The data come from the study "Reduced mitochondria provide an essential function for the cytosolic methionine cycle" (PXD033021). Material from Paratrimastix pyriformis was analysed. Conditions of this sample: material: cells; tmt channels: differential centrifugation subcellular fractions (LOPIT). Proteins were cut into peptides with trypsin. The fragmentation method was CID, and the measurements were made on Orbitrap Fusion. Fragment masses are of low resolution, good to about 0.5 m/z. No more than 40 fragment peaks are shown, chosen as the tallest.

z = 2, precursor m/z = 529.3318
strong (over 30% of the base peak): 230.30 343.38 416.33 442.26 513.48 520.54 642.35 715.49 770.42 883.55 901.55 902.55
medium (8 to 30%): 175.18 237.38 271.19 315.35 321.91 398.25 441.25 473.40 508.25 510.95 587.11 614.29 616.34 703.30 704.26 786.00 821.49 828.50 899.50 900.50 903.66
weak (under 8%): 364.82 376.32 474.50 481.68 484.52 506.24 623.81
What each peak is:
175.18 → y1 +R
416.33 → y3 +QL
616.34 → y5 +AE
715.49 → y6 +V
343.38 → b1 +[TMT6plex]-I
442.26 → b2 +V
513.48 → b3 +A
642.35 → b4 +E
770.42 → b5 +Q
883.55 → b6 +L
271.19 → y2-NH3
398.25 → y3-H2O
315.35 → a1
520.54 → precursor-H2O²⁺
First choice: [TMT6plex]-IVAEQLR - secure
Share of listed intensity explained: 60%
Cleavages seen: 6 of 6
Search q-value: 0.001
Precursor neutral mass: 1056.649 Da
Order taken from the database: none